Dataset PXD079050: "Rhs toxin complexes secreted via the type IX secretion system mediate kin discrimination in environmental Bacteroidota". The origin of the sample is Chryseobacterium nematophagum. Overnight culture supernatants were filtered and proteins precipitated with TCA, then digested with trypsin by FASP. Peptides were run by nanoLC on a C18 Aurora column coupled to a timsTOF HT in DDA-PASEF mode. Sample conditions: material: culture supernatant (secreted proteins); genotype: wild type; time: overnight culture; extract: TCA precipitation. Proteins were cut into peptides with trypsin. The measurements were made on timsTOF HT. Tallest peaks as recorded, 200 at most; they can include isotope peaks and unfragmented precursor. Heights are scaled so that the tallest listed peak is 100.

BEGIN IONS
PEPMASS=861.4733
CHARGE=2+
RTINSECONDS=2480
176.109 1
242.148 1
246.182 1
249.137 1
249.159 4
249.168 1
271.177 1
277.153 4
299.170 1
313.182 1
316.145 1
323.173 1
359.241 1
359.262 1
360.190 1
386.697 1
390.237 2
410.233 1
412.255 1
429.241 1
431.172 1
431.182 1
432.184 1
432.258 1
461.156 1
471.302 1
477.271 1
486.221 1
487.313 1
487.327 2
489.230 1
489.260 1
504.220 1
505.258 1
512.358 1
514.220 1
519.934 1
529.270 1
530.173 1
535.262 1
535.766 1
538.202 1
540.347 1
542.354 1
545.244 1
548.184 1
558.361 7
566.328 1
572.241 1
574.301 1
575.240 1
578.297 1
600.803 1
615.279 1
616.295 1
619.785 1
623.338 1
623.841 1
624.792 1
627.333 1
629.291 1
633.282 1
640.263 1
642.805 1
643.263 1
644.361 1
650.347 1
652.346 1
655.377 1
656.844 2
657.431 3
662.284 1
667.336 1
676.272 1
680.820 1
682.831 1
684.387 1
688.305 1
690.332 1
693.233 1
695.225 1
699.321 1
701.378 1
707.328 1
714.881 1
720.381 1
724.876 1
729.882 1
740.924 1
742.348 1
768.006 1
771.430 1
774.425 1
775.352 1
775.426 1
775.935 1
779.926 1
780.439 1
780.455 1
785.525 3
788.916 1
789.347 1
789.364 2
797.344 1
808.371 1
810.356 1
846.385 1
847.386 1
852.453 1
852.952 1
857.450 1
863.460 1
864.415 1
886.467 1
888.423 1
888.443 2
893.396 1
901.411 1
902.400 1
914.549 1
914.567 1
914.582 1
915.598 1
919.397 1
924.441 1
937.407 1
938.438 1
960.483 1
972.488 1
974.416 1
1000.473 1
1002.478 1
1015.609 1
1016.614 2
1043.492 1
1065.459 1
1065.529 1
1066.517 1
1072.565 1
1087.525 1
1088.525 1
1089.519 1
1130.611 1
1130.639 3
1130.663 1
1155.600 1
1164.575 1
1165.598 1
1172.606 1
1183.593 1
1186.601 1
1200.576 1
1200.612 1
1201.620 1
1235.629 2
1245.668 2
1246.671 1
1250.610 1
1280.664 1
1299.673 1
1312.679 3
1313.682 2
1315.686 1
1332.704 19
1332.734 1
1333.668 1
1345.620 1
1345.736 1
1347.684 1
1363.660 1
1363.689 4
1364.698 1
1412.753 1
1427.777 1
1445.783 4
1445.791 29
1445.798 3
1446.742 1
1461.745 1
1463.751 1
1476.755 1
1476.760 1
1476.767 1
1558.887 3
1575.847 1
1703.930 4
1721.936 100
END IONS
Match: YILSDN[Deamidated]TQ[Deamidated]KVAQIVK
Confidence: 99%
Modified residues: deamidation on N6 and deamidation on Q8 | Formula: C77H128N18O26 | Calculated mass: 1720.9247 Da | Error: +4.3 ppm | Explained intensity: 62% | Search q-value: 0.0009
Fragment assignments: 246.182: y2, 359.262: y3, 487.327: y4, 558.361: y5, 657.431: y6, 785.525: y7, 914.582: y8, 1015.609: y9, 1130.639: y10, 1245.668: y11, 623.338: y11++, 1332.704: y12, 1445.783: y13, 1558.887: y14, 779.926: y14++, 277.153: b2, 390.237: b3, 477.271: b4, 707.328: b6, 808.371: b7, 937.407: b8, 1065.529: b9, 1164.575: b10, 1235.629: b11, 1363.689: b12, 1476.767: b13, 1575.847: b14, 1315.686: y12-NH3, 1427.777: y13-H2O, 714.881: y13-NH3++, 771.430: y14-NH3++, 919.397: b8-H2O, 729.882: b13-H2O++, 249.159: a2, 852.453: parent-H2O++, 1721.936: parent, 299.170: int. VAQ, 412.255: int. VAQI, 623.841: y11++ isotope, 852.952: parent-H2O++ isotope, 1246.671: y11 isotope, 1364.698: b12 isotope